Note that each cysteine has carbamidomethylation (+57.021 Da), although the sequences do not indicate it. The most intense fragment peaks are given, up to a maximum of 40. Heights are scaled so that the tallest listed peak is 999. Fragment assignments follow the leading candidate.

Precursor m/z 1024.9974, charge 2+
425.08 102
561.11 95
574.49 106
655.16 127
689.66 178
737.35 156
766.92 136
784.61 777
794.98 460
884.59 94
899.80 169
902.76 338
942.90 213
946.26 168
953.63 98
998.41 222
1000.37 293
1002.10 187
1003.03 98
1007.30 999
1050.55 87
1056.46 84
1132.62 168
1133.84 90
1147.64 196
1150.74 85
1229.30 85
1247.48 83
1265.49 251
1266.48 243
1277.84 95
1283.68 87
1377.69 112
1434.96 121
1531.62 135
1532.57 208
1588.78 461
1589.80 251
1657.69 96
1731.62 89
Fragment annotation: 784.61 is y7; 1000.37 is y9; 1147.64 is y10; 1377.69 is y12; 689.66 is y12++; 1434.96 is y13; 1531.62 is y14; 1588.78 is y15; 794.98 is y15++; 902.76 is y18++; 946.26 is y19++; 1150.74 is b13; 1265.49 is b14; 1132.62 is b13-H2O; 1247.48 is b14-H2O; 1657.69 is b18-H2O; 574.49 is y5 or y10++; 1266.48 is b14 isotope; 1589.80 is y15 isotope
Peptide matches:
#1 GTSSGAGPGTEFTDPIEAVQK, 99%
Mods: none
Molecular formula: C87H137N23O34
Monoisotopic mass: 2047.9698 Da
Precursor mass error: +5.1 ppm
Share of listed intensity explained: 56%
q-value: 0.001
Species: Serendipita vermifera
Observed mass: 2047.980 Da
Stretches of unproven order: G1-T2, S4-A6, T10-E11, P15-K21

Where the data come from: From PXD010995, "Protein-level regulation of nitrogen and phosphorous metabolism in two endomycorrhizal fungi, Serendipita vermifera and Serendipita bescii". Sample organism: Serendipita vermifera MAFF 305830. The sample: method: 2D LC-MS/MS, LTQ Orbitrap. The sample was digested using trypsin. Expect fragment mass errors of up to 0.5 m/z.